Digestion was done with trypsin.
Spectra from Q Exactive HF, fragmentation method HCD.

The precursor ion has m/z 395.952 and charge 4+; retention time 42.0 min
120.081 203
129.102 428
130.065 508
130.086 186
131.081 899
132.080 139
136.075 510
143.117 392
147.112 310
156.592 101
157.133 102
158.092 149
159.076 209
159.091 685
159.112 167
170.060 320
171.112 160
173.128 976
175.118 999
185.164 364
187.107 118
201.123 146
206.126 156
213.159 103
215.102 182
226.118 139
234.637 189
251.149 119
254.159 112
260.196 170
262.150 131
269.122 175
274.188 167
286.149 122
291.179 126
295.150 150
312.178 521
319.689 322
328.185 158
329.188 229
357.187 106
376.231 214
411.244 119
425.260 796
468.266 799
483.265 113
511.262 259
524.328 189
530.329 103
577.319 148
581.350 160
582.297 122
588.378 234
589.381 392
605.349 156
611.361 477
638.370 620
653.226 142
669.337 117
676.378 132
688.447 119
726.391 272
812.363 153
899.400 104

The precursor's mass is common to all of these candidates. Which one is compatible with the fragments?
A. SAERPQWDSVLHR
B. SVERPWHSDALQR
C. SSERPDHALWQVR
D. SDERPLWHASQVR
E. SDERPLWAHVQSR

A, that is, SAERPQWDSVLHR.

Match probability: 0.99
Ion assignments:
175.118	y1
312.178	y2
156.592	y2++
425.260	y3
524.328	y4
611.361	y5
726.391	y6
159.076	b2
669.337	b6
158.092	y1-NH3
295.150	y2-NH3
254.159	y4-NH3++
131.081	a2
357.187	internal-AER
511.262	internal-ERPQ
159.091	immonium W